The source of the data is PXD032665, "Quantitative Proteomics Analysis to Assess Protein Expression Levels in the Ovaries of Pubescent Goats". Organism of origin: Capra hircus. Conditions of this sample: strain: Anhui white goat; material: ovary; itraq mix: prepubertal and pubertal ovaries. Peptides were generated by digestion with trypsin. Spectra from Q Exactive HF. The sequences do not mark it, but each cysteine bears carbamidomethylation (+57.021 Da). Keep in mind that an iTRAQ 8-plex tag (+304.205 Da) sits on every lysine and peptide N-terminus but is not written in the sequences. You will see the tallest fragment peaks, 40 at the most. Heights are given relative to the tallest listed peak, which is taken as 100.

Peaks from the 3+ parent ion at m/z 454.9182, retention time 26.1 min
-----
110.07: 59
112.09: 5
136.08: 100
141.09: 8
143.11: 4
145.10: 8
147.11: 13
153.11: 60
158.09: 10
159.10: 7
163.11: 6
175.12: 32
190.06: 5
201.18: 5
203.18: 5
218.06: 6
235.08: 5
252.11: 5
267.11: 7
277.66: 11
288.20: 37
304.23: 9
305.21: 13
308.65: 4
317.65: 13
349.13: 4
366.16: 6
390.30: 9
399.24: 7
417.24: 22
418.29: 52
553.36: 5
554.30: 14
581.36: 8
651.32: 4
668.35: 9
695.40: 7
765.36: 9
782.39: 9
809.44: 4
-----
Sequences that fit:
- LYNNHEIR	almost certain
Chemical formula: C53[13C]7H95N18[15N]O17; Precursor error: -2.3 ppm; Share of listed intensity explained: 70%; Bonds covered: 7 of 7; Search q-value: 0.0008; Observed mass: 1361.733 Da
Marked peaks:
- 175.12: y1
- 288.20: y2
- 417.24: y3
- 554.30: y4
- 277.66: y4(2+)
- 668.35: y5
- 782.39: y6
- 418.29: b1
- 581.36: b2
- 695.40: b3
- 809.44: b4
- 158.09: y1-NH3
- 399.24: y3-H2O
- 651.32: y5-NH3
- 765.36: y6-NH3
- 390.30: a1
- 553.36: a2
- 252.11: int NH
- 267.11: int HE
- 110.07: immonium H
- 112.09: immonium R-NH3
- 136.08: immonium Y